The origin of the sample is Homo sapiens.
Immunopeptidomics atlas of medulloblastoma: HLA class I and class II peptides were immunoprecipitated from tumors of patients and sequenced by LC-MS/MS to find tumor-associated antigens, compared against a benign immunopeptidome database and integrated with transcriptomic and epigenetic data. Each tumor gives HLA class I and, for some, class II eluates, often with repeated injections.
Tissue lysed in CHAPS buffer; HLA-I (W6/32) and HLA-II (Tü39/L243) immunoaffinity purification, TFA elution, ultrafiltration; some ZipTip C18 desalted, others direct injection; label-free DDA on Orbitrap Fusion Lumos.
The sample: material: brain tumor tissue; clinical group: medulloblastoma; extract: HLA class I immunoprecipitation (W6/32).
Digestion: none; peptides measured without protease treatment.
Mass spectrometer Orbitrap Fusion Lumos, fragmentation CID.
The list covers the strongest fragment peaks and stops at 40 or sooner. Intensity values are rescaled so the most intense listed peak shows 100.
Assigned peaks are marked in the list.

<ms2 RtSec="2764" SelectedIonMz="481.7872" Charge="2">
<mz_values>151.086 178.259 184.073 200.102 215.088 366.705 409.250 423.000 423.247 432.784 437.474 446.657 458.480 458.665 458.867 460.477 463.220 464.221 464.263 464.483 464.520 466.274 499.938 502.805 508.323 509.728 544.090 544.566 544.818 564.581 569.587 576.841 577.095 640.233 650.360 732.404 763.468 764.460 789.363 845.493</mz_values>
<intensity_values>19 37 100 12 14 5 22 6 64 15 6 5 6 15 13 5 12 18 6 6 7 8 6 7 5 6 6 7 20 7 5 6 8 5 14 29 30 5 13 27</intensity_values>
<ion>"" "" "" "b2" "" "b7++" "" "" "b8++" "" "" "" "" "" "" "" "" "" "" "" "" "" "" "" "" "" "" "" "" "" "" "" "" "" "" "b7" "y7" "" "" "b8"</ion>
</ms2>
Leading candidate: AQGKYIAIV - high, 90%
Modifications: none
Chemical formula: C45H75N11O12
Calculated monoisotopic mass: 961.5597 Da
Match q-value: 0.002
Species: Homo sapiens